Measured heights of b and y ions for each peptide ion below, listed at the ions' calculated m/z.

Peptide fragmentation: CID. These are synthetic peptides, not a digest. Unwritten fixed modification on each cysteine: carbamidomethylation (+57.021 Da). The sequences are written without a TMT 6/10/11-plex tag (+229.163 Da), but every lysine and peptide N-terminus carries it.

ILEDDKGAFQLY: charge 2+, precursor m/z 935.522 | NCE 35
343.254 [0.050] b1
456.338 [0.050] b2
585.381 [0.080] b3
586.850 [0.050] b6²⁺
615.361 [0.040] b7²⁺
650.879 [0.140] b8²⁺
700.408 [0.340] b4
724.414 [0.220] b9²⁺
788.443 [1.000] b10²⁺
815.435 [0.340] b5
844.985 [0.650] b11²⁺
1055.609 [0.310] y7
1170.636 [0.230] y8
1172.693 [0.030] b6
1229.714 [0.010] b7
1285.663 [0.070] y9
1300.751 [0.040] b8
1414.705 [0.040] y10
1447.820 [0.030] b9
1527.789 [0.080] y11

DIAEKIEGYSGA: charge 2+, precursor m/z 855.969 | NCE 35
345.197 [0.180] b1
458.281 [0.090] b2
529.318 [0.080] b3
564.855 [0.250] b6²⁺
629.376 [1.000] b7²⁺
658.361 [0.680] b4
696.320 [0.010] y7
739.419 [0.780] b9²⁺
782.935 [0.560] b10²⁺
811.445 [0.380] b11²⁺
1015.619 [0.080] b5
1053.578 [0.160] y8
1128.703 [0.080] b6
1182.620 [0.080] y9
1253.657 [0.140] y10
1257.745 [0.050] b7
1314.767 [0.020] b8
1366.742 [0.160] y11
1477.830 [0.010] b9

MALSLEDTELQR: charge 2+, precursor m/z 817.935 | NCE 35
303.178 [0.020] y2
361.211 [0.210] b1
381.193 [0.010] y6²⁺
416.262 [0.180] y3
432.248 [0.300] b2
502.256 [0.010] y8²⁺
545.304 [0.310] y4
602.314 [0.060] y10²⁺
632.364 [0.230] b4
646.352 [1.000] y5
745.448 [0.140] b5
761.379 [0.220] y6
874.491 [0.230] b6
890.421 [0.110] y7
989.518 [0.830] b7
1003.505 [0.110] y8
1090.537 [0.370] y9
1203.622 [0.160] y10
1219.608 [0.180] b9
1274.659 [0.210] y11
1332.692 [0.090] b10
1460.750 [0.070] b11

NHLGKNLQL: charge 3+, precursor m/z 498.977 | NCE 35
241.140 [0.062] b2²⁺
260.160 [0.125] y2
297.682 [0.187] b3²⁺
326.192 [0.062] b4²⁺
344.213 [0.062] b1
481.272 [0.937] b2
487.287 [0.500] y4
504.821 [0.125] b5²⁺
507.829 [0.187] y7²⁺
561.843 [0.500] b6²⁺
594.356 [0.062] b3
618.385 [1.000] b7²⁺
682.414 [0.125] b8²⁺
901.567 [0.187] y6

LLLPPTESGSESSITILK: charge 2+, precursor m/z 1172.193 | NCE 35
343.254 [0.070] b1
376.276 [0.050] y1
456.338 [0.260] b2
489.360 [0.060] y2
569.422 [0.520] b3
602.444 [0.030] y3
703.492 [0.050] y4
816.576 [0.020] y5
864.576 [0.030] b6
887.985 [0.490] y15²⁺
903.608 [0.020] y6
944.527 [0.020] y16²⁺
990.640 [0.050] y7
993.618 [0.040] b7
1080.650 [0.020] b8
1119.682 [0.050] y8
1137.672 [0.020] b9
1206.714 [0.020] y9
1263.736 [0.030] y10
1350.768 [0.080] y11
1353.746 [0.030] b11
1479.810 [0.020] y12
1527.810 [0.010] b13
1580.858 [0.020] y13
1640.894 [0.020] b14
1677.911 [0.070] y14
1741.942 [0.010] b15
1774.964 [1.000] y15
1855.026 [0.020] b16
1888.048 [0.070] y16
1968.110 [0.040] b17

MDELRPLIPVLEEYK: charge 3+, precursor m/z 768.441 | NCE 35
361.211 [0.041] b1
376.276 [0.184] y1
437.736 [0.133] b5²⁺
476.238 [0.367] b2
486.263 [0.010] b6²⁺
505.292 [0.020] y6²⁺
539.339 [0.398] y2
542.805 [0.112] b7²⁺
553.818 [0.082] y7²⁺
599.347 [0.204] b8²⁺
605.280 [0.388] b3
610.360 [0.010] y8²⁺
647.873 [0.153] b9²⁺
668.382 [0.275] y3
697.407 [0.326] b10²⁺
715.429 [0.051] y10²⁺
718.364 [0.102] b4
753.949 [0.224] b11²⁺
793.479 [0.041] y11²⁺
797.424 [0.235] y4
818.471 [0.408] b12²⁺
850.021 [1.000] y12²⁺
874.465 [0.031] b5
882.992 [0.439] b13²⁺
910.508 [0.194] y5
914.543 [0.521] y13²⁺
964.524 [0.143] b14²⁺
972.056 [0.173] y14²⁺
1009.577 [0.061] y6
1084.602 [0.031] b7
1106.630 [0.449] y7
1197.686 [0.194] b8
1219.714 [0.041] y8
1393.807 [0.031] b10
1429.850 [0.112] y10
1506.891 [0.020] b11